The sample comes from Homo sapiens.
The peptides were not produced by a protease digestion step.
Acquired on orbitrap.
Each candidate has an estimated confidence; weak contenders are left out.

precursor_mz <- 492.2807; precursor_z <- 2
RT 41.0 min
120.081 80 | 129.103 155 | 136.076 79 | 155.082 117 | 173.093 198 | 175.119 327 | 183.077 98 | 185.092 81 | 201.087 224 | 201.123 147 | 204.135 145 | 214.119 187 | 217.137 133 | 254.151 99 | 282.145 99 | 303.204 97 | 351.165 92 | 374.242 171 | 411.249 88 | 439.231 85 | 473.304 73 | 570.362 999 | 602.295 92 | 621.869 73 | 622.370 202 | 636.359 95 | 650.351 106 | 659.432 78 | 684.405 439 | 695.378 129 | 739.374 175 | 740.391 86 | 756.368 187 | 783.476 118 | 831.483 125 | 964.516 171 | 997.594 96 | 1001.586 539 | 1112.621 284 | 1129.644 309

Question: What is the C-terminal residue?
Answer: Lysine, written K.

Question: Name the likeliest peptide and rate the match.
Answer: EAVNPVAVGK
Estimated probability: 99%

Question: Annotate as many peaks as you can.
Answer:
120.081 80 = unassigned | 129.103 155 = y1-H2O | 136.076 79 = unassigned | 155.082 117 = unassigned | 173.093 198 = a2 | 175.119 327 = unassigned | 183.077 98 = b2-H2O | 185.092 81 = unassigned | 201.087 224 = b2 | 201.123 147 = unassigned | 204.135 145 = y2 | 214.119 187 = unassigned | 217.137 133 = unassigned | 254.151 99 = unassigned | 282.145 99 = b3-H2O | 303.204 97 = y3 | 351.165 92 = unassigned | 374.242 171 = y4 | 411.249 88 = unassigned | 439.231 85 = unassigned | 473.304 73 = y5 | 570.362 999 = y6 | 602.295 92 = unassigned | 621.869 73 = unassigned | 622.370 202 = unassigned | 636.359 95 = unassigned | 650.351 106 = unassigned | 659.432 78 = unassigned | 684.405 439 = y7 | 695.378 129 = unassigned | 739.374 175 = unassigned | 740.391 86 = unassigned | 756.368 187 = unassigned | 783.476 118 = y8 | 831.483 125 = unassigned | 964.516 171 = unassigned | 997.594 96 = unassigned | 1001.586 539 = unassigned | 1112.621 284 = unassigned | 1129.644 309 = unassigned

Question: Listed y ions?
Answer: y2, y3, y4, y5, y6, y7 and y8.

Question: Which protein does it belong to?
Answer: 2-oxoadipate dehydrogenase complex component E1 (DHTKD1, Q96HY7), residues 291 to 300.

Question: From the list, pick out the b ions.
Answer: b2.

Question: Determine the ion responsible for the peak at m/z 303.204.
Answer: m/z 303.204: y3, the last 3 residues (VGK), charge 1+.